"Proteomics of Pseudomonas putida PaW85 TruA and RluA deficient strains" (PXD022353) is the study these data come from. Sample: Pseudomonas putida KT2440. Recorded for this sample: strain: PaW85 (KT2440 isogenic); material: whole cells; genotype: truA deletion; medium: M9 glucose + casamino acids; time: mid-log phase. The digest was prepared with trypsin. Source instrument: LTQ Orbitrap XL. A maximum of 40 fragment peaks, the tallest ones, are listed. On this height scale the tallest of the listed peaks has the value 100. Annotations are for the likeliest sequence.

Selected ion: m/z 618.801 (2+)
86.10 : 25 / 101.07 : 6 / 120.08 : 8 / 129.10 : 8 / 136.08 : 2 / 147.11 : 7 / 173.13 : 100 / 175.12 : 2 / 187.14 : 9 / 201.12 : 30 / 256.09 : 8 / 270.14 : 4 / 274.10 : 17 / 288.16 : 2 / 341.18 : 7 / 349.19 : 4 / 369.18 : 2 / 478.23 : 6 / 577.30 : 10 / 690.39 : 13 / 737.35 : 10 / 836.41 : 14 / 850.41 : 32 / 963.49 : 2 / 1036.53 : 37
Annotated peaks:
m/z 147.11: y1
m/z 349.19: y3
m/z 478.23: y4
m/z 577.30: y5
m/z 690.39: y6
m/z 850.41: y7
m/z 963.49: y8
m/z 274.10: b3
m/z 129.10: y1-H2O
m/z 256.09: b3-H2O
m/z 369.18: b4-H2O
m/z 86.10: L/I immonium
First choice: GDTLC[Carbamidomethyl]IVEAMK (0.99)
Mods: carbamidomethylation on C5
Chemical formula: C51H89N13O18S2
Backbone bonds with an ion: 7 of 10
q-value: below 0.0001
Taxon: Pseudomonas putida
Precursor neutral mass: 1235.587 Da